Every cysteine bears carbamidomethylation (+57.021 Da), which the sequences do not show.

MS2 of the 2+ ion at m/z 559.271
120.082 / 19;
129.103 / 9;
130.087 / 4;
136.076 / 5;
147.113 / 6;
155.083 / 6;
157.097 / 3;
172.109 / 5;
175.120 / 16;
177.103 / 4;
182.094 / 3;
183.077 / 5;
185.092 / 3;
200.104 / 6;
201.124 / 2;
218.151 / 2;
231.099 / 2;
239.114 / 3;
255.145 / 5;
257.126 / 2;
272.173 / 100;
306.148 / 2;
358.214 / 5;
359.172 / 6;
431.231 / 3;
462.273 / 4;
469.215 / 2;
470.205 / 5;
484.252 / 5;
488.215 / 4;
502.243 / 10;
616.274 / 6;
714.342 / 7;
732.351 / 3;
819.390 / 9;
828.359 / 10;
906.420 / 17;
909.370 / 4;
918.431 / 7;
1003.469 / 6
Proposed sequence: QAGFTEPDPR
How sure: high
Modified residues: none; Chemical formula: C48H72N14O17; Monoisotopic mass: 1116.5200 Da; Intensity explained: 64%; Measured neutral mass: 1116.527 Da; Residues the ladder does not order: Q1-A2, T5-E6, P7-D8
Peak labels:
y1: 175.120
y2: 272.173
y4: 484.252
y6: 714.342
y8: 918.431
b2: 200.104
b3: 257.126
y2-17: 255.145
b2-18: 182.094
b2-17: 183.077
b3-18: 239.114
b5-17: 488.215
b6-18: 616.274
b8-18: 828.359
a2: 172.109
internal TE: 231.099
internal GFT: 306.148
immonium F: 120.082

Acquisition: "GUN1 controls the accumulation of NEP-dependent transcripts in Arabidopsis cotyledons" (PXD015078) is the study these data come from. The biological source of the sample is Arabidopsis thaliana. Soluble protein extracts from 6-day-old seedlings grown on plates with or without the plastid translation inhibitor lincomycin were analysed by DDA proteomics to find chloroplast transit peptide fragments. Wild type and gun1 mutants were compared; the runs here are wild type (Col-0) only. Digestion protease: trypsin. Data acquired on Q Exactive.